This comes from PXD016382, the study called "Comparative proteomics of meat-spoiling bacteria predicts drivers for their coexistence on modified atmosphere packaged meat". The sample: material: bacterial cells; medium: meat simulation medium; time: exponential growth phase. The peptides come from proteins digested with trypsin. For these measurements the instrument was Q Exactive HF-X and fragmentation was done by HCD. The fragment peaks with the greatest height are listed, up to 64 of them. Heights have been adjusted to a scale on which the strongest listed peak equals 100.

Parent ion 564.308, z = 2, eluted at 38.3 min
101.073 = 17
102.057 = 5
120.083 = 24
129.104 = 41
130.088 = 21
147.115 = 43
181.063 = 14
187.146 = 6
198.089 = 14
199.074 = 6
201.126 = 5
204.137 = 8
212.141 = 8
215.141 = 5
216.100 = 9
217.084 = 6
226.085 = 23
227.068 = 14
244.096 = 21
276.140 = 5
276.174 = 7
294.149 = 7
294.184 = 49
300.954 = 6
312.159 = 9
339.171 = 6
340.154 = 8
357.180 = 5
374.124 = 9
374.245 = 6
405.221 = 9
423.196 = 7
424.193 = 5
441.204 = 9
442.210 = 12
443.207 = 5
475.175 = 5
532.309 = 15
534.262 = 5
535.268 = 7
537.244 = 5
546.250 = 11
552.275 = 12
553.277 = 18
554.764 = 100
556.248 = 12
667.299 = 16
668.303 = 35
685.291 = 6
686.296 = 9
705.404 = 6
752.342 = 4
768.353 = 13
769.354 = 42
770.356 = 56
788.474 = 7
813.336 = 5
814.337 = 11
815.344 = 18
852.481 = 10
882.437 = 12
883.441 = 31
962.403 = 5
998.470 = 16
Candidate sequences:
#1 M[+15.9949]KFAM[+15.9949]IGLGK (90%)
Modified residues: oxidation on M1 and oxidation on M5
Elemental formula: C50H86N12O13S2
Intensity explained: 20%
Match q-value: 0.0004
Protein: Decarboxylating 6-phosphogluconate dehydrogenase (gnd, A0AB35G114)
Location: 1-10
Species: Leuconostoc gelidum
Observed mass: 1126.601 Da
Order not shown by the fragments: M1-K2, A4-I6, G7-L8
Peak assignments:
- 120.083: immonium F
- 129.104: y1-H2O
- 130.088: y1-NH3
- 147.115: y1
- 204.137: y2
- 212.141: b2-CH4SO
- 276.140: b2
- 374.245: y4
- 532.309: precursor-CH4SO 2+
- 705.404: y7
- 788.474: y8-CH4SO
- 852.481: y8
Apparently also in the isolation window: QDLTDEEFK/2 at m/z 562.77, with b2 244.096, y2 294.184, b3 357.180, y4 552.275, y5 667.299, y6 768.353